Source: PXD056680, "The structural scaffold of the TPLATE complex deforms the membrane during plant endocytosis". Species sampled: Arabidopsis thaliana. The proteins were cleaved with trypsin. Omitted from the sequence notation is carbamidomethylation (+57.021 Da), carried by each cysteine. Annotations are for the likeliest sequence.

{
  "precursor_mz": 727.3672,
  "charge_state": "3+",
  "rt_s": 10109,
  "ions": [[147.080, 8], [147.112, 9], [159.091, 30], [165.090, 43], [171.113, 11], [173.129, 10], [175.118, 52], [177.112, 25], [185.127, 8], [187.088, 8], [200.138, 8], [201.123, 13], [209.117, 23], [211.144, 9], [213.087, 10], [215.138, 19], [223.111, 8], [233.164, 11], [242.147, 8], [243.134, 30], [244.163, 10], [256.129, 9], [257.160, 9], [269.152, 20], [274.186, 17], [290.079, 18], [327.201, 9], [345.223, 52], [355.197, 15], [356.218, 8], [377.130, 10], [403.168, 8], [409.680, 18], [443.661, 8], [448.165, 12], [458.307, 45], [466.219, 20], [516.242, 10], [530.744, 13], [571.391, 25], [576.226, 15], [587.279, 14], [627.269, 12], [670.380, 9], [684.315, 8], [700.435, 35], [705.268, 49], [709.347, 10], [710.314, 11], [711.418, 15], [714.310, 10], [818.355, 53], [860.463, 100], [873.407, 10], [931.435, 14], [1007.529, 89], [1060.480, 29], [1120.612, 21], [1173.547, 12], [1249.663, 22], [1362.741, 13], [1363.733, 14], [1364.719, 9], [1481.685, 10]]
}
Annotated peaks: y(7) 860.463, y(8) 1007.529, b(7) 818.355, y(3) 345.223, y(1) 175.118, b(6) 705.268, y(4) 458.307, y(6) 700.435, int(EI) 243.134, b(9) 1060.480, y(5) 571.391, y(10) 1249.663, y(9) 1120.612, int(EI-CO) 215.138, int(CE) 290.079, y(2) 274.186, b(5) 576.226, y(11) 13C 1363.733, b(8) 931.435, y(11) 1362.741, b(4) 448.165, int(AV) 171.113, b(3) 377.130, y(2)-NH3 257.160, int(EIL) 356.218, int(IA) 185.127
Sequence: [Carbamyl]-MMAAQEILELFCELIAVR
Reliability: long shot, 25%
Other contenders: anything else, likely, 75%